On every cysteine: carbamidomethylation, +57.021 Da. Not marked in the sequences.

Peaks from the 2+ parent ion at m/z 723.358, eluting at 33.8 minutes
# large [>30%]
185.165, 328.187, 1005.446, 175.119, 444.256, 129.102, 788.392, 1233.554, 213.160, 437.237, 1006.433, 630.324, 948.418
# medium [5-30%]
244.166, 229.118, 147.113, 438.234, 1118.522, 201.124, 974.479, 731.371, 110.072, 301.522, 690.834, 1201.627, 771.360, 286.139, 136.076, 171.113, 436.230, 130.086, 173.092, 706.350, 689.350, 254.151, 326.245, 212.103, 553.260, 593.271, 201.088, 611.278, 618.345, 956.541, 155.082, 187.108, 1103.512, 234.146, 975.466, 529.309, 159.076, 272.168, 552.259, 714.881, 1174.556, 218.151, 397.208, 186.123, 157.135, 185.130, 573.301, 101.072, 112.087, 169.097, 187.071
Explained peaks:
y1	175.119
y4	444.256
y5	573.301
y6	630.324
y7	731.371
y8	788.392
y9	948.418
y10	1005.446
y11	1118.522
y12	1233.554
b2	213.160
b3	328.187
y8-NH3	771.360
a2	185.165
int(TA-H2O)	155.082
int(GT)	159.076
int(LG)	171.113
int(TA)	173.092
int(GE)	187.071
int(ID-CO)	201.124
int(ID)	229.118
int(DLG)	286.139
imm(R-NH3)	112.087
Best hit: VIDLGCGTGEPTAR
Chance of being right: 0.99
Chemical formula: C59H100N18O22S
Calculated mass: 1444.6980 Da
Intensity explained: 57%
Cleavages seen: 10 of 13
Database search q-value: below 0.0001
Measured neutral mass: 1444.701 Da
Order taken from the database: V1-I2, P11-A13

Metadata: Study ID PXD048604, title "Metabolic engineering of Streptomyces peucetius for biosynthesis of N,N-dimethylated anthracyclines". Material from Streptomyces peucetius subsp. caesius was analysed. Protease for the digest: trypsin. Data were collected with HCD fragmentation on Q Exactive HF.